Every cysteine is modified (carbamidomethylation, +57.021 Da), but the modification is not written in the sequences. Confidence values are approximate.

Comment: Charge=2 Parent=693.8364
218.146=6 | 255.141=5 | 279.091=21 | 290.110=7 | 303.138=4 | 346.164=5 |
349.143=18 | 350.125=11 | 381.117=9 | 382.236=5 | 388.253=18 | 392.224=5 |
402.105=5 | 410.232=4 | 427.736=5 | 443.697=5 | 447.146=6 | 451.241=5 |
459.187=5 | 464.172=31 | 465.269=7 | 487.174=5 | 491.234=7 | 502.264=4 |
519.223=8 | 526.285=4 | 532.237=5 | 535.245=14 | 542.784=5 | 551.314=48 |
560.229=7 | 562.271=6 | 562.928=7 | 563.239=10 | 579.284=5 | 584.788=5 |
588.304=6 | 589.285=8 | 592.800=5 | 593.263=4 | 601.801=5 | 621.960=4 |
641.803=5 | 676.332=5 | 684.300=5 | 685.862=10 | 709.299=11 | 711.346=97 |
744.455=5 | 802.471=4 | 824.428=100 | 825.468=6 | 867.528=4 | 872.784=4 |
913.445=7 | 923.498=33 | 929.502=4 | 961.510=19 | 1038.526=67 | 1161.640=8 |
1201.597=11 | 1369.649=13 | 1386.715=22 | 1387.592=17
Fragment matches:
* 218.146 = y2
* 388.253 = y4
* 551.314 = y5
* 711.346 = y6
* 824.428 = y7
* 923.498 = y8
* 1038.526 = y9
* 1201.597 = y10
* 349.143 = b3
* 464.172 = b4
* 563.239 = b5
* 676.332 = b6
* 447.146 = b4-NH3
* 535.245 = a5
* 381.117 = int(CYG)
Putative IDs:
* NAYDVLCYGIAK | 99%
Modifications: only the fixed ones
Formula: C62H95N15O19S
Precursor error: -4.8 ppm
Share of listed intensity explained: 58%
Stretches of unproven order: N1-A2, G9-I10, A11-K12

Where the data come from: Proteolysis was carried out with trypsin.